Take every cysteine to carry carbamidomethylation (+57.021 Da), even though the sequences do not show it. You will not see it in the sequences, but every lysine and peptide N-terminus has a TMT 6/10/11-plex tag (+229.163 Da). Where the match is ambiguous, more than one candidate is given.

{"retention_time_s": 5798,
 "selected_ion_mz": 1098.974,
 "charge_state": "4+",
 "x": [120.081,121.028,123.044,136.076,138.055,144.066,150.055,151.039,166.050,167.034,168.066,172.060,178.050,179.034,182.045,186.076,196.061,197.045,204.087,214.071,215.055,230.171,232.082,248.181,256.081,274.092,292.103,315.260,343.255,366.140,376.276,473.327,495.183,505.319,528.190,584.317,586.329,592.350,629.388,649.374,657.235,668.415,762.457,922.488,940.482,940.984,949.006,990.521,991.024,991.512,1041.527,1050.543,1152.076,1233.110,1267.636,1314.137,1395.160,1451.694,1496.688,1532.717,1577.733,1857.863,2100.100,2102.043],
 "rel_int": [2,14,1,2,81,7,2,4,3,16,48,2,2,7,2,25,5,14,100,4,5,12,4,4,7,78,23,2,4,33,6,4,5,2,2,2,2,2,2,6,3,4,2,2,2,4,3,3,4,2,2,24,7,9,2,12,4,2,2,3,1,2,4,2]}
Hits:
1) N[Glycan:HexNAc4Hex5NeuAc3]SSLCALCIGSEK: 90%
Modified residues: an N-glycan of composition HexNAc4Hex5NeuAc3 on N1; Formula: C168[13C]8H292N26[15N]2O95S2; Calculated monoisotopic mass: 4391.8529 Da; Share of listed intensity explained: 75%; Source protein: Serotransferrin (TF, Q29443); Position in protein: 514-526; Residues whose order the peaks leave open: N1-L7
Peak labels:
138.06  ox HexNAc fragment
144.07  ox HexNAc fragment
168.07  ox HexNAc-2H2O
186.08  ox HexNAc-H2O
204.09  ox HexNAc
230.17  tag ion
274.09  ox NeuAc-H2O
292.10  ox NeuAc
366.14  ox HexHexNAc
376.28  y1+
505.32  y2+
528.19  ox Hex2HexNAc
592.35  y3+
649.37  y4+
657.24  ox HexHexNAcNeuAc
762.46  y5+
922.49  y6+
949.01  Y0++
1050.54  Y1++
1152.08  Y2++
1233.11  Y3++
1314.14  Y4++
1395.16  Y5++

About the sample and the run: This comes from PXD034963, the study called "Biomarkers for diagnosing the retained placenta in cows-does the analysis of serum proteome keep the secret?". Species: Bos taurus. Recorded for this sample: material: serum; time: 12-24 h after calving; mixed groups: retained placenta and physiologic puerperium samples plus pooled internal standard. Peptides were generated by digestion with trypsin. What were the spectra measured on? Q Exactive.